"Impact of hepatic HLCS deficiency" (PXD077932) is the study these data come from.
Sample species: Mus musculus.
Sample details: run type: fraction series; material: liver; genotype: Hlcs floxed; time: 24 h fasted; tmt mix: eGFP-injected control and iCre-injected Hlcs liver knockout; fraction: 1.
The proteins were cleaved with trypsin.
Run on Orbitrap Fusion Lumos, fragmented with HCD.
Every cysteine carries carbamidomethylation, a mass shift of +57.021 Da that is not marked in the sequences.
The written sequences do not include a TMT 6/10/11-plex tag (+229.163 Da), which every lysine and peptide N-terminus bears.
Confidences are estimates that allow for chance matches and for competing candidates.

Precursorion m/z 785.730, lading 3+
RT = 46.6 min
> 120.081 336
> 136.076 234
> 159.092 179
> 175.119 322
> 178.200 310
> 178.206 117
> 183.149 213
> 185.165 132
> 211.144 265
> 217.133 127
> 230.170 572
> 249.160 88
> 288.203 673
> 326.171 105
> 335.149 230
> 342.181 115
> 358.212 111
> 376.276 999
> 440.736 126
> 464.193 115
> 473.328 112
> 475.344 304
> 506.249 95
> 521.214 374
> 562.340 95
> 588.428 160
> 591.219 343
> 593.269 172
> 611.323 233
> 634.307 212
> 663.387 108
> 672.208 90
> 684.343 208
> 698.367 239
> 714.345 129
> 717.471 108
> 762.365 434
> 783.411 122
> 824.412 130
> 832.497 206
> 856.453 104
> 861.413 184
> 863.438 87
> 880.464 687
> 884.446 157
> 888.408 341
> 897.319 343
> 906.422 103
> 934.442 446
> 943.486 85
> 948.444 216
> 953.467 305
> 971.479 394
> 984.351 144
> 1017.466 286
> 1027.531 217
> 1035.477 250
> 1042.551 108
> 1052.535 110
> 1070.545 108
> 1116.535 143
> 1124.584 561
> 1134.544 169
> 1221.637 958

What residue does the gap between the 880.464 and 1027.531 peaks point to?
The distance between the peaks is 147.067, which fits the residue mass of phenylalanine (F), 147.068.

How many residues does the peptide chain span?
18 residues long.

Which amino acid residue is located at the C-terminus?
Arginine, i.e. R.

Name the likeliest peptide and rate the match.
EM[+15.9949]QQWSVPPFPVSGHDIR
Conf.: 99%

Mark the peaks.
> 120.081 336 immonium F
> 136.076 234 ?
> 159.092 179 immonium W
> 175.119 322 y1
> 178.200 310 ?
> 178.206 117 ?
> 183.149 213 ?
> 185.165 132 ?
> 211.144 265 ?
> 217.133 127 ?
> 230.170 572 intact tag
> 249.160 88 ?
> 288.203 673 y2
> 326.171 105 ?
> 335.149 230 ?
> 342.181 115 PPF internal
> 358.212 111 ?
> 376.276 999 ?
> 440.736 126 y8^2+
> 464.193 115 ?
> 473.328 112 ?
> 475.344 304 ?
> 506.249 95 b2
> 521.214 374 ?
> 562.340 95 ?
> 588.428 160 ?
> 591.219 343 ?
> 593.269 172 PVSGHD internal
> 611.323 233 y11^2+
> 634.307 212 b3
> 663.387 108 ?
> 672.208 90 ?
> 684.343 208 y6
> 698.367 239 b4-CH4SO
> 714.345 129 ?
> 717.471 108 ?
> 762.365 434 b4
> 783.411 122 y7
> 824.412 130 ?
> 832.497 206 ?
> 856.453 104 ?
> 861.413 184 ?
> 863.438 87 y8-NH3
> 880.464 687 y8
> 884.446 157 b5-CH4SO
> 888.408 341 ?
> 897.319 343 ?
> 906.422 103 ?
> 934.442 446 ?
> 943.486 85 ?
> 948.444 216 b5
> 953.467 305 ?
> 971.479 394 b6-CH4SO
> 984.351 144 ?
> 1017.466 286 b6-H2O
> 1027.531 217 y9
> 1035.477 250 b6
> 1042.551 108 ?
> 1052.535 110 ?
> 1070.545 108 b7-CH4SO
> 1116.535 143 b7-H2O
> 1124.584 561 y10
> 1134.544 169 b7
> 1221.637 958 y11

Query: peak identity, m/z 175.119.
Ion: y1. m/z: 175.119. Corresponds to the last residue (R), charge 1+.

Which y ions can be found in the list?
y1, y2, y6, y7, y8, y9, y10 and y11.

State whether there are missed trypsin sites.
No.